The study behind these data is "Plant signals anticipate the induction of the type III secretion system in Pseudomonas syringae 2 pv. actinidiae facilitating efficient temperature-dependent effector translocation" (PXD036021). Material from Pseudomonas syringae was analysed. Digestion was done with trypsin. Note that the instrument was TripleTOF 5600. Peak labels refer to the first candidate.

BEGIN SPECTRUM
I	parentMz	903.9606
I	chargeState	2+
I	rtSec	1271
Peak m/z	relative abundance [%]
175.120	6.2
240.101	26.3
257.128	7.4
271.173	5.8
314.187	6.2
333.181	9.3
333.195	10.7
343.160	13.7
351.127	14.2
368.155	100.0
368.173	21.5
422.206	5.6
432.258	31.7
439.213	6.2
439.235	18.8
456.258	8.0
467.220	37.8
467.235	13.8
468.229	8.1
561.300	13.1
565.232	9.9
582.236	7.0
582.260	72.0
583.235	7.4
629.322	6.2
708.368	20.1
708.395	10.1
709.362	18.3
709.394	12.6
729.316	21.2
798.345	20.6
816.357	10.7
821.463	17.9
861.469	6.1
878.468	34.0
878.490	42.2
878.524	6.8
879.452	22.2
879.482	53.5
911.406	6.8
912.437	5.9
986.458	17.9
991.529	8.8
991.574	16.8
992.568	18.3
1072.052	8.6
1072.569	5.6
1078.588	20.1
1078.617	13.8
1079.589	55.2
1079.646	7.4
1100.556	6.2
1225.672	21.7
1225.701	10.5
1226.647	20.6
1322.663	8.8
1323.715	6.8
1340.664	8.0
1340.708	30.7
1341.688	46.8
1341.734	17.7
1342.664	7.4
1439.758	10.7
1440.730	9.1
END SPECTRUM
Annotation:
368.155  b3
582.260  b5
467.220  b4
878.468  y8
432.258  y4
240.101  b2
1225.672  y11
729.316  b6
798.345  b7-H2O
708.368  y6
1078.588  y10
439.235  a4
821.463  y7
986.458  b9
991.574  y9
351.127  b3-NH3
343.160  int QVD
561.300  y5
816.357  b7
1439.758  y13
565.232  b5-NH3
1322.663  y12-H2O
1340.664  y12
175.120  y1
Suggested sequence: [Gln->pyro-Glu]-QQQVDFSIGIFEVGTR (0.99)
Mods: cyclisation to pyroglutamate on the N-terminus
Mass error: +6.5 ppm
Backbone bonds with an ion: 12 of 15
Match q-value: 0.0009
Stretches of unproven order: Q1-Q2, V13-T15